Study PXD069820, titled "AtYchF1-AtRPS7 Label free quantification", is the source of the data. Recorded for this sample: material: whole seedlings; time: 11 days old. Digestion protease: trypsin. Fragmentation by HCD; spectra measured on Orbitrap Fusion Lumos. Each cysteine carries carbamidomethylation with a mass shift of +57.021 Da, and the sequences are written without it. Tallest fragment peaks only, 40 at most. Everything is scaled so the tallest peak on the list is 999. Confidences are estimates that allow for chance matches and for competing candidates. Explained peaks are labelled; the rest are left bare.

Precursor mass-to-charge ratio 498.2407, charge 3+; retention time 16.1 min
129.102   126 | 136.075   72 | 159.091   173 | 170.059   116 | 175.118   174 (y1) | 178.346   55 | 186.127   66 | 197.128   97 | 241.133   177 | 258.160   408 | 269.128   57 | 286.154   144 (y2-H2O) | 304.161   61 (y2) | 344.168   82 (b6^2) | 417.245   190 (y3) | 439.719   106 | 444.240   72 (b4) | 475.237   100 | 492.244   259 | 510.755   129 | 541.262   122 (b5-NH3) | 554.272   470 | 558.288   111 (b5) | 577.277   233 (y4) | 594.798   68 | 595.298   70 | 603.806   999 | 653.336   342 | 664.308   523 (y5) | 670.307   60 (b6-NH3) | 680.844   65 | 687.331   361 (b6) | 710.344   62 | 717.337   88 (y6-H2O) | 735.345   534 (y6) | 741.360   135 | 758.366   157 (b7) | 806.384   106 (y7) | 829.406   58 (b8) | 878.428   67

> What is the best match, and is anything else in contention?
KVDTNEAASCLER, almost certain

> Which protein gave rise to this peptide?
Alpha-soluble NSF attachment protein 2 (ASNAP2, Q9SPE6), residues 85 to 97 (other genes whose proteins hold it: 2).

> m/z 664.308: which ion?
It is y5 at m/z 664.308: the last 5 residues (SCLER), charge 1+.